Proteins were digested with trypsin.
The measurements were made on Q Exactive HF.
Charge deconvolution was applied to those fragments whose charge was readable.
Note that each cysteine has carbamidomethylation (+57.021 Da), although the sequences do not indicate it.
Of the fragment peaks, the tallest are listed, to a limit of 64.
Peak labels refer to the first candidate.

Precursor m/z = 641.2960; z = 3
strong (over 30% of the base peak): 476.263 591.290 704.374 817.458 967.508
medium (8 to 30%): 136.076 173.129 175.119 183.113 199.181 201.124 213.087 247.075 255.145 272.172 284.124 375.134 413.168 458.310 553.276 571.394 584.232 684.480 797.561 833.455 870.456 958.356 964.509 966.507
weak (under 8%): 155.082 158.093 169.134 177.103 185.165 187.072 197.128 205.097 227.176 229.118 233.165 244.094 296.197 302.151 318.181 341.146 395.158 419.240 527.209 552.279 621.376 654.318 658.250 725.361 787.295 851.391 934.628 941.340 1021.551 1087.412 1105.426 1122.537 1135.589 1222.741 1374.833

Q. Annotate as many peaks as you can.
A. y1-NH3 at 158.093; y1 at 175.119; int GF-CO at 177.103; int DA at 187.072; int LL-CO at 199.181; int LD-CO at 201.124; int GF at 205.097; int PD at 213.087; int LL at 227.176; int LD at 229.118; int DQ at 244.094; b2 at 247.075; y2-NH3 at 255.145; y2 at 272.172; int PDA at 284.124; int GFP at 302.151; int GFL at 318.181; int DQP at 341.146; b3 at 375.134; int PDAE at 413.168; y3 at 419.240; y4 at 476.263; int PDAEN at 527.209; int PDAENG at 584.232; y5 at 591.290; b6 at 658.250; y6 at 704.374; b7 at 787.295; y7 at 817.458; b9-NH3 at 941.340; b9 at 958.356; y9 at 1021.551; b10-H2O at 1087.412; b10 at 1105.426; y10 at 1135.589

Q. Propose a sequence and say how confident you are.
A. MDQPDAENGFLLDGFPR
Assignment confidence: 99%

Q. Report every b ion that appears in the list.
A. b2, b3, b6, b7, b9 and b10.

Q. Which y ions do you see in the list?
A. y1, y2, y3, y4, y5, y6, y7, y9 and y10.

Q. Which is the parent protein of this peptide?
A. Adenylate kinase (adk, A0ABY3Z3L6), residues 72 to 88.